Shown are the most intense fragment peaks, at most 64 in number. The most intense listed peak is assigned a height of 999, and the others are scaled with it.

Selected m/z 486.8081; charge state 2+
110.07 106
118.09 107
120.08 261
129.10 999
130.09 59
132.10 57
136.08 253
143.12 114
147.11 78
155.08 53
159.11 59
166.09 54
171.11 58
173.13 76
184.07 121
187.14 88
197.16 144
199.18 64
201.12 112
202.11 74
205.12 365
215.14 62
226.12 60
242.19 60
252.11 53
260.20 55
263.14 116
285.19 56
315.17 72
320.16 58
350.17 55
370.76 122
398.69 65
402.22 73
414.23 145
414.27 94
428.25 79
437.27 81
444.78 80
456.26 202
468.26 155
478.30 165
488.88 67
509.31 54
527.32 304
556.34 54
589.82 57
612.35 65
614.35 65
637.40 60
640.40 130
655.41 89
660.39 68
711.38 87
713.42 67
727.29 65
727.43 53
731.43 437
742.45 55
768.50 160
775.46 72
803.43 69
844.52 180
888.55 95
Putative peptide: KIADKVLSV
ID confidence: 0.99
Modifications: none; Chemical formula: C44H81N11O13; Monoisotopic mass: 971.6015 Da; Mass error: +0.1 ppm; Matched intensity: 28%; Cleavages seen: 8 of 8; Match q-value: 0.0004; Order taken from the database: none
Fragment annotation:
110.07 106 ?
118.09 107 y1
120.08 261 ?
129.10 999 ?
130.09 59 ?
132.10 57 ?
136.08 253 ?
143.12 114 ?
147.11 78 ?
155.08 53 ?
159.11 59 ?
166.09 54 ?
171.11 58 ?
173.13 76 ?
184.07 121 ?
187.14 88 ?
197.16 144 ?
199.18 64 ?
201.12 112 ?
202.11 74 ?
205.12 365 y2
215.14 62 ?
226.12 60 ?
242.19 60 b2
252.11 53 ?
260.20 55 ?
263.14 116 ?
285.19 56 ?
315.17 72 int ADK
320.16 58 ?
350.17 55 ?
370.76 122 ?
398.69 65 ?
402.22 73 ?
414.23 145 int ADKV
414.27 94 ?
428.25 79 b4
437.27 81 ?
444.78 80 ?
456.26 202 ?
468.26 155 ?
478.30 165 prec-NH3++
488.88 67 ?
509.31 54 ?
527.32 304 ?
556.34 54 b5
589.82 57 ?
612.35 65 ?
614.35 65 ?
637.40 60 b6-H2O
640.40 130 ?
655.41 89 b6
660.39 68 y6
711.38 87 ?
713.42 67 y7-H2O
727.29 65 ?
727.43 53 ?
731.43 437 y7
742.45 55 ?
768.50 160 b7
775.46 72 ?
803.43 69 ?
844.52 180 y8
888.55 95 ?

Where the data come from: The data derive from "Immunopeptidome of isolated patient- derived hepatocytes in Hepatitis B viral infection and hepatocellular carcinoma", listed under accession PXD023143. Sample species: Homo sapiens. Sample conditions: extract: HLA-I bound peptides (immunoprecipitation). The workflow contained no protease digestion step. For these measurements the instrument was Orbitrap Fusion Lumos and fragmentation was done by HCD.